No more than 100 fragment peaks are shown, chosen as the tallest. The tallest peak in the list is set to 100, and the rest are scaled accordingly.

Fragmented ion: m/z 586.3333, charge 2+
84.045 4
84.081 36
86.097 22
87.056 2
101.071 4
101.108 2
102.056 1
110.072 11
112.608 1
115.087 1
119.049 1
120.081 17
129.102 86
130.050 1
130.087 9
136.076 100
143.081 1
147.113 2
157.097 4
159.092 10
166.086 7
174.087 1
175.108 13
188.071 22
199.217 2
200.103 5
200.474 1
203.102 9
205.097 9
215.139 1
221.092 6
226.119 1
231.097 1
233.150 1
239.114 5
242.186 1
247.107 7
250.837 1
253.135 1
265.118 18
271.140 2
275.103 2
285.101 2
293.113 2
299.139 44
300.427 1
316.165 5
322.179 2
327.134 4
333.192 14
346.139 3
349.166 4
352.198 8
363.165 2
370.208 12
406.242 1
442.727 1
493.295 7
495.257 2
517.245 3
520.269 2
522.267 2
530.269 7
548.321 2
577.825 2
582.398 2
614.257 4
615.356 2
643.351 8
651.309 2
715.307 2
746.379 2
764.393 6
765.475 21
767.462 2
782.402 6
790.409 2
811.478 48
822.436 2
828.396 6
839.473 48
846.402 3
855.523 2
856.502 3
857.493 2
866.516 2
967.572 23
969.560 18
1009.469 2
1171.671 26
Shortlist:
- TTNGRLPVKW (prob. 0.99)
Molecular formula: C53H86N16O14; Calculated monoisotopic mass: 1170.6509 Da; Bonds covered: 6 of 9
Identified fragments: 839.473 (b8); 811.478 (a8); 84.081 (imm. K-NH3); 967.572 (b9); 86.097 (imm. L/I); 969.560 (y8); 333.192 (y2); 175.108 (a2); 159.092 (imm. W); 205.097 (y1); 203.102 (b2); 643.351 (b6); 530.269 (b5); 316.165 (y2-NH3); 855.523 (y7); 615.356 (a6); 322.179 (b6 2+); 87.056 (imm. N); 101.108 (imm. K)

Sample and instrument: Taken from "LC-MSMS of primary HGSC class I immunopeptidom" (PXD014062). The sample originates from Homo sapiens. The sample: material: ovarian tumor tissue; clinical group: high-grade serous ovarian carcinoma; extract: MHC class I immunoprecipitated peptides (W6/32). Proteolytic digestion was not part of the sample preparation. MS instrument: Q Exactive HF.